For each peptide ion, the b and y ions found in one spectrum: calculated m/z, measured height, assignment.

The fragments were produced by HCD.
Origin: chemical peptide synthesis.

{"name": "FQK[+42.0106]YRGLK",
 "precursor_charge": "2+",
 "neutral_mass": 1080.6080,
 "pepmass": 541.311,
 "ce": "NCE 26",
 "mz_array": [147.113, 276.134, 317.218, 403.748, 446.240, 467.777, 473.319, 636.383, 765.404, 806.488, 822.426, 934.547, 935.510],
 "intensity_array": [230, 340, 60, 100, 170, 420, 80, 350, 60, 999, 50, 70, 350],
 "assignment": ["y1+", "b2+", "y3+", "y6++", "b3+", "y7++", "y4+", "y5+", "b5+", "y6+", "b6+", "y7+", "b7+"]}

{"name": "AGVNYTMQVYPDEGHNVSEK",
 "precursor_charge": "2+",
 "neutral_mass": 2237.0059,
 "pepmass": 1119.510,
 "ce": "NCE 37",
 "mz_array": [147.113, 228.134, 342.177, 363.187, 462.256, 505.241, 556.254, 576.299, 713.358, 737.329, 770.379, 865.387, 899.422, 1014.449, 1111.501, 1274.565, 1373.633, 1632.732],
 "intensity_array": [150, 360, 240, 440, 160, 200, 80, 490, 280, 150, 420, 80, 350, 140, 999, 500, 130, 80],
 "assignment": ["y1+", "b3+", "b4+", "y3+", "y4+", "b5+", "y10++", "y5+", "y6+", "b7+", "y7+", "b8+", "y8+", "y9+", "y10+", "y11+", "y12+", "y14+"]}

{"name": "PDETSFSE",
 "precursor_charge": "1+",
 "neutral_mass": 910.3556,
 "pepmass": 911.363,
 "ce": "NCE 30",
 "mz_array": [213.087, 235.092, 342.130, 382.161, 443.177, 530.209, 570.241, 677.278],
 "intensity_array": [699, 70, 999, 80, 569, 330, 70, 110],
 "assignment": ["b2+", "y2+", "b3+", "y3+", "b4+", "b5+", "y5+", "b6+"]}

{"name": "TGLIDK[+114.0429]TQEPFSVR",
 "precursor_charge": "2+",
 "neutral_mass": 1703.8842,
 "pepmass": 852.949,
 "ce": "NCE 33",
 "mz_array": [159.076, 175.119, 272.160, 274.187, 361.219, 385.245, 500.271, 508.288, 603.317, 605.341, 660.831, 716.359, 717.373, 734.383, 742.409, 773.915, 802.426, 843.457, 862.442, 963.489, 971.516, 1100.558, 1205.627, 1320.654, 1433.738],
 "intensity_array": [100, 170, 569, 70, 120, 50, 70, 50, 70, 999, 60, 50, 70, 340, 70, 30, 10, 30, 490, 879, 20, 30, 350, 699, 160],
 "assignment": ["b2+", "y1+", "b3+", "y2+", "y3+", "b4+", "b5+", "y4+", "y9++", "y5+", "y10++", "b12++", "y11++", "y6+", "b6+", "y12++", "y13++", "b7+", "y7+", "y8+", "b8+", "b9+", "y9+", "y10+", "y11+"]}

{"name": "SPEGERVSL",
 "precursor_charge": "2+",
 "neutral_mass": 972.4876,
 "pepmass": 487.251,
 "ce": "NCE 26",
 "mz_array": [132.102, 185.092, 219.134, 314.135, 328.654, 371.156, 378.188, 395.209, 421.704, 443.735, 474.303, 500.199, 603.346, 656.300, 660.367, 755.368, 789.410, 842.400, 886.463],
 "intensity_array": [50, 220, 90, 120, 10, 20, 50, 20, 120, 999, 40, 10, 50, 30, 500, 80, 529, 50, 40],
 "assignment": ["y1+", "b2+", "y2+", "b3+", "b6++", "b4+", "b7++", "y7++", "b8++", "y8++", "y4+", "b5+", "y5+", "b6+", "y6+", "b7+", "y7+", "b8+", "y8+"]}